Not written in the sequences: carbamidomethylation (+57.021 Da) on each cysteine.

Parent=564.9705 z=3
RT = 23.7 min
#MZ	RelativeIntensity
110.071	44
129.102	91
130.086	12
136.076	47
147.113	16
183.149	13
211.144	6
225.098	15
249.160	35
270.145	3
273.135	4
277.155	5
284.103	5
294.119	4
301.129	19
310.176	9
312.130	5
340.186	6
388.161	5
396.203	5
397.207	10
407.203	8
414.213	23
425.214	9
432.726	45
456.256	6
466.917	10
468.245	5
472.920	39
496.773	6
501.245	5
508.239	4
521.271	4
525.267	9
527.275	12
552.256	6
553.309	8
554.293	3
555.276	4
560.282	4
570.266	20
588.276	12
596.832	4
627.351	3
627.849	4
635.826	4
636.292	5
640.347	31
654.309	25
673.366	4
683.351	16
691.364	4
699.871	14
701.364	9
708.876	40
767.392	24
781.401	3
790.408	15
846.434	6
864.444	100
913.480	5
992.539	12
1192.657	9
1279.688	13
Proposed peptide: IYHSSIKPLEQSYK
ID confidence: very strong, 99%
Alternatives: -
Molecular formula: C78H121N19O23
Calculated monoisotopic mass: 1691.8883 Da
Intensity explained: 92%
Bonds covered: 13 of 13
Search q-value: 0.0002
Source protein: Sarcalumenin (SRL, Q86TD4)
Protein positions: 63-76
Taxon: Homo sapiens
Precursor neutral mass: 1691.890 Da
Order not shown by the fragments: none
Assignments:
m/z 110.071: imm H
m/z 129.102: y1-18
m/z 130.086: y1-17
m/z 136.076: imm Y
m/z 147.113: y1
m/z 183.149: int(PL-28)
m/z 211.144: int(PL)
m/z 225.098: int(HS)
m/z 249.160: a2
m/z 273.135: int(YH-28)
m/z 277.155: b2
m/z 294.119: int(HSS-18)
m/z 301.129: int(YH)
m/z 310.176: y2
m/z 312.130: int(HSS)
m/z 340.186: int(PLE)
m/z 388.161: int(YHS)
m/z 396.203: b3-18
m/z 397.207: y3
m/z 414.213: b3
m/z 425.214: int(HSSI)
m/z 432.726: y7^2
m/z 468.245: int(PLEQ)
m/z 472.920: y12^3
m/z 496.773: y8^2
m/z 501.245: b4
m/z 508.239: y4-17
m/z 525.267: y4
m/z 527.275: y13^3
m/z 555.276: int(PLEQS)
m/z 560.282: a5
m/z 570.266: b5-18
m/z 588.276: b5
m/z 596.832: y10^2
m/z 636.292: y5-18
m/z 640.347: y11^2
m/z 654.309: y5
m/z 673.366: a6
m/z 683.351: b6-18
m/z 699.871: y12-18^2
m/z 701.364: b6
m/z 708.876: y12^2
m/z 767.392: y6
m/z 781.401: y13-18^2
m/z 790.408: y13^2
m/z 846.434: y7-18
m/z 864.444: y7
m/z 992.539: y8
m/z 1192.657: y10
m/z 1279.688: y11

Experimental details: Biological source: Homo sapiens. Sample conditions: material: right atrium biopsy; clinical group: mitral valve regurgitation; fraction: 1. Protein digestion was performed with trypsin. Note that the data were acquired on Q Exactive with HCD fragmentation.